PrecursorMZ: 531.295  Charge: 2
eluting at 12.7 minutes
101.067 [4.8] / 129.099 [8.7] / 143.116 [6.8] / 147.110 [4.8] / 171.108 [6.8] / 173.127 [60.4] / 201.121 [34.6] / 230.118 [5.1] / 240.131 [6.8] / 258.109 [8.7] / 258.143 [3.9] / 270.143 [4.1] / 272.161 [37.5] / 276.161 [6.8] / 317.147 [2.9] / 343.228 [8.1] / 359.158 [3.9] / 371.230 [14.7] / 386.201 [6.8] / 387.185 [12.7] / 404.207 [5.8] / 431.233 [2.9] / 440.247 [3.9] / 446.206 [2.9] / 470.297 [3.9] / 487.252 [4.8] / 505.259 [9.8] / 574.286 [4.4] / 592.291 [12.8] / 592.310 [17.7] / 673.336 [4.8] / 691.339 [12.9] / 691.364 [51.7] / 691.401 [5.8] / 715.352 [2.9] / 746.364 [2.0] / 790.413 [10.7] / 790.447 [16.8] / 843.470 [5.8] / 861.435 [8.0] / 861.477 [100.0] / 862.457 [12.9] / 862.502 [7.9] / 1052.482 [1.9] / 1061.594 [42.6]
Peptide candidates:
1. TVAVVSTQEK (confidence 0.99)
Mods: none; Formula: C45H80N12O17; Monoisotopic mass: 1060.5764 Da; Intensity explained: 66%; Bonds covered: 8 of 9; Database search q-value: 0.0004; Stretches of unproven order: T1-V2
Fragment assignments:
- 861.477: y8
- 173.127: a2
- 691.364: y6
- 272.161: b3
- 201.121: b2
- 371.230: b4
- 592.291: y5
- 387.185: y3-NH3
- 505.259: y4
- 258.109: internal-QE
- 276.161: y2
- 386.201: y3-H2O
- 404.207: y3
- 843.470: y8-H2O
- 147.110: y1
- 487.252: y4-H2O
- 574.286: y5-H2O
- 359.158: internal-TQE
- 258.143: y2-H2O
- 470.297: b5
- 317.147: internal-STQ
- 431.233: y8(2+)

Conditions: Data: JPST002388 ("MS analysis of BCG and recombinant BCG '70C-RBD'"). The study checks expression of a recombinant fusion protein (MPB70 C-terminal region with the SARS-CoV-2 spike receptor-binding domain) in Mycobacterium bovis BCG. Culture filtrate and cell lysate of parental BCG and recombinant BCG 70C-RBD were separated by SDS-PAGE, and bands near 40 and 60 kDa were analysed by LC-MS/MS. Experimental condition: organism: Mycobacterium bovis BCG; medium: Sauton medium; extract: SDS-PAGE gel band, in-gel trypsin digest. Digestion: trypsin. Measurements were performed with TripleTOF 5600 as the instrument.